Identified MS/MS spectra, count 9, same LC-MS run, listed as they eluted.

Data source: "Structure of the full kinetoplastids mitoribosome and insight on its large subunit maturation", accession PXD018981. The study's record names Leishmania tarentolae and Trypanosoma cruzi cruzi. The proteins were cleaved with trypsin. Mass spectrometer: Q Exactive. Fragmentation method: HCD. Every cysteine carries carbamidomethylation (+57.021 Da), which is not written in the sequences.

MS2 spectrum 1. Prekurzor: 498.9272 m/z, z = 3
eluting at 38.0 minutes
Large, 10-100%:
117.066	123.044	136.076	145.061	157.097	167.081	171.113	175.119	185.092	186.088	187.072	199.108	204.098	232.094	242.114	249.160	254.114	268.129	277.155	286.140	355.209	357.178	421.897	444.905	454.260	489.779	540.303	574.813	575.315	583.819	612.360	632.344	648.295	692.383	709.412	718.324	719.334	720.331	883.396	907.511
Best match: SGSPSTAPTPPSRPR
Estimated probability: 99%
Labelled peaks:
583.819: y(11) 2+
454.260: y(8) 2+
145.061: b(2)
540.303: y(10) 2+
355.209: y(6) 2+
632.344: y(12) 2+
185.092: internal SP
157.097: internal SP-CO
489.779: y(9) 2+
232.094: b(3)
709.412: y(6)
268.129: internal PST-H2O
167.081: internal SP-H2O
117.066: a(2)
907.511: y(8)
175.119: y(1)
242.114: internal GSP
575.315: y(11)-H2O 2+ iso1
286.140: internal PST
357.178: internal PSTA
421.897: y(12) 3+
199.108: internal PT
612.360: y(5)
574.813: y(11)-H2O 2+
692.383: y(6)-NH3
204.098: a(3)
171.113: internal PT-CO

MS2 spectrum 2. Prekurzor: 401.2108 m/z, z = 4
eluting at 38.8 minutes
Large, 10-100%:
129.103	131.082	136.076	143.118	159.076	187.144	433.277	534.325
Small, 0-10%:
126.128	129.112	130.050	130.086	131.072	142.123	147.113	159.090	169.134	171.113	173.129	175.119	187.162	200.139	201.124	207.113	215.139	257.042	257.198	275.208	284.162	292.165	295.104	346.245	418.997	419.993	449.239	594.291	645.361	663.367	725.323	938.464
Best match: TLSAYKGSMETSAKK
Estimated probability: 99%
Labelled peaks:
187.144: a(2)
129.103: y(1)-H2O
131.082: internal SA-CO
136.076: imm. Y
534.325: y(5)
159.076: internal SA
433.277: y(4)
147.113: y(1)
215.139: b(2)
200.139: internal AK
938.464: y(9)
130.086: y(1)-NH3
275.208: y(2)
663.367: y(6)
173.129: internal LS-CO
346.245: y(3)
292.165: internal YK
201.124: internal LS
257.198: y(2)-H2O
645.361: y(6)-H2O
284.162: b(3)-H2O

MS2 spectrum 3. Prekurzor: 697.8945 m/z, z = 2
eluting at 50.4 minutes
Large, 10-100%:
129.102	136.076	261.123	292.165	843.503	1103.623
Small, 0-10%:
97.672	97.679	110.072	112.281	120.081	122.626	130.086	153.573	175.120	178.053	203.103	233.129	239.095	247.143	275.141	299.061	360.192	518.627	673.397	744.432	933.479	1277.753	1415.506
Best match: YKPYVALQERK
Estimated probability: 90%
Labelled peaks:
129.102: y(1)-H2O
1103.623: y(9)
292.165: b(2)
136.076: imm. Y
843.503: y(7)
744.432: y(6)
360.192: internal PYV
130.086: y(1)-NH3
275.141: b(2)-NH3
673.397: y(5)

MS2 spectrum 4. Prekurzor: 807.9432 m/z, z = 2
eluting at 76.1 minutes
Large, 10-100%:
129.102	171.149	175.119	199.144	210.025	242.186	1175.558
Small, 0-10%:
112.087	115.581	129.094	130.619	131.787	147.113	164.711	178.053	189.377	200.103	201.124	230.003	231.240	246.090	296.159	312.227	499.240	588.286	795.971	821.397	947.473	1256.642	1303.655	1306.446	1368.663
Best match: VVLKPQEYFAQHR
Estimated probability: 90%
Labelled peaks:
1175.558: y(9)
199.144: b(2)
242.186: internal LK
175.119: y(1)
171.149: a(2)
1303.655: y(10)
112.087: imm. R-NH3
200.103: internal AQ
588.286: y(9) 2+
312.227: b(3)

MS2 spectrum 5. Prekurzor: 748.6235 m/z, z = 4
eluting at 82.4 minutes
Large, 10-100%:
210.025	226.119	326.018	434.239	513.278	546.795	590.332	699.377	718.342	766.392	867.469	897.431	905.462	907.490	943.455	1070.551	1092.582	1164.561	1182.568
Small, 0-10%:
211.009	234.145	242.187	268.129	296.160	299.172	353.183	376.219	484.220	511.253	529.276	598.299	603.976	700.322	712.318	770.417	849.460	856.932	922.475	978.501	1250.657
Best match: GKPMPSPAMPSTPPTTYSAPQPASVHAASK
Estimated probability: 90%
Labelled peaks:
867.469: y(9)
226.119: internal PQ
1182.568: b(12)
897.431: b(9)
905.462: y(18) 2+
1092.582: y(11)
434.239: y(9) 2+
766.392: b(8)
699.377: y(7)
513.278: y(5)
1164.561: b(12)-H2O
546.795: y(11) 2+
353.183: internal PSPA
770.417: y(8)
484.220: internal PSPAM
856.932: y(17) 2+
603.976: y(18) 3+
598.299: b(6)
376.219: y(4)
1250.657: y(13)
978.501: y(10)-NH3
234.145: y(2)
296.160: internal TPP
849.460: y(9)-H2O

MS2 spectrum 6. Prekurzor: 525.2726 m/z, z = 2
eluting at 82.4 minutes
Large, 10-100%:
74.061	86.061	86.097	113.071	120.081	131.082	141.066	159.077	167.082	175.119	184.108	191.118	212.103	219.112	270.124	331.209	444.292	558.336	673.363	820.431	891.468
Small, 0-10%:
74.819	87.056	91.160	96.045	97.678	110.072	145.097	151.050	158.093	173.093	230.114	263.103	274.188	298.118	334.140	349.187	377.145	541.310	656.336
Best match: GTAFDNLGVR
Estimated probability: 99%
Labelled peaks:
673.363: y(6)
212.103: b(3)-H2O
820.431: y(7)
120.081: imm. F
141.066: b(2)-H2O
131.082: a(2)
891.468: y(8)
558.336: y(5)
331.209: y(3)
159.077: b(2)
191.118: internal AF-CO
175.119: y(1)
444.292: y(4)
74.061: imm. T
219.112: internal AF
86.097: imm. L/I
145.097: internal TA-CO
230.114: b(3)
656.336: y(6)-NH3
173.093: internal TA
263.103: internal FD
541.310: y(5)-NH3
274.188: y(2)
334.140: internal AFD
87.056: imm. N
158.093: y(1)-NH3
377.145: internal FDN

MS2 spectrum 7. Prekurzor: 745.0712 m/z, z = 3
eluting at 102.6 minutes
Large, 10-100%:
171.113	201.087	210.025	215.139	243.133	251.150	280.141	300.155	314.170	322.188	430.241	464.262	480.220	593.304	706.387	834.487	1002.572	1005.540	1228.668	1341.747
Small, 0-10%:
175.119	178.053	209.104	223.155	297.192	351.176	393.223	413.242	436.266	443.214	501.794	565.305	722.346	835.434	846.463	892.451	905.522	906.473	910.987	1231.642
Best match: VAELEAAAHLPEPAKLYPGTR
Estimated probability: 99%
Labelled peaks:
1228.668: y(11)
171.113: b(2)
300.155: b(3)
593.304: y(5)
706.387: y(6)
430.241: y(4)
1002.572: y(9)
251.150: internal HL
201.087: internal AE
243.133: internal EL
1341.747: y(12)
280.141: internal AAH
314.170: internal AEL
215.139: internal EL-CO
834.487: y(7)
322.188: internal AHL
1005.540: b(10)
351.176: internal AAAH
910.987: y(17) 2+
1231.642: b(12)
393.223: internal AAHL
846.463: y(16) 2+
413.242: b(4)
443.214: internal AELE
209.104: internal AH
175.119: y(1)
892.451: b(9)
223.155: internal HL-CO
297.192: internal PAK
501.794: y(9) 2+
905.522: y(8)

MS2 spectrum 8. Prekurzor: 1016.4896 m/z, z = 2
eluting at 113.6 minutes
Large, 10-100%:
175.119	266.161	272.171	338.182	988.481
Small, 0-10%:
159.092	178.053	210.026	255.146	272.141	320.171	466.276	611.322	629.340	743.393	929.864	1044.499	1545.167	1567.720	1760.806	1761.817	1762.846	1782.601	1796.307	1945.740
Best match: SLHKYNWDPLPMYDPR
Estimated probability: 90%
Labelled peaks:
272.171: y(2)
988.481: y(8)
338.182: b(3)
175.119: y(1)
266.161: internal HK
466.276: b(4)
1761.817: b(14) iso1
629.340: b(5)
320.171: b(3)-H2O
1760.806: b(14)
1044.499: b(8)
611.322: b(5)-H2O
159.092: imm. W
255.146: y(2)-NH3

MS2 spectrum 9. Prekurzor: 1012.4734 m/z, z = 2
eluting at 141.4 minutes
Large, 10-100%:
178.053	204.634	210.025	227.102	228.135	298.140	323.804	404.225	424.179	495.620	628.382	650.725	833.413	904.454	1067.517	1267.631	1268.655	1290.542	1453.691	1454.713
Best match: SGPEAEWSLYAVQSDAASR
Estimated probability: 90%
Labelled peaks:
1267.631: y(12)
1067.517: y(10)
1453.691: y(13)
904.454: y(9)
833.413: y(8)
298.140: internal PEA
404.225: y(4)
424.179: b(5)-H2O
228.135: internal VQ
227.102: internal PE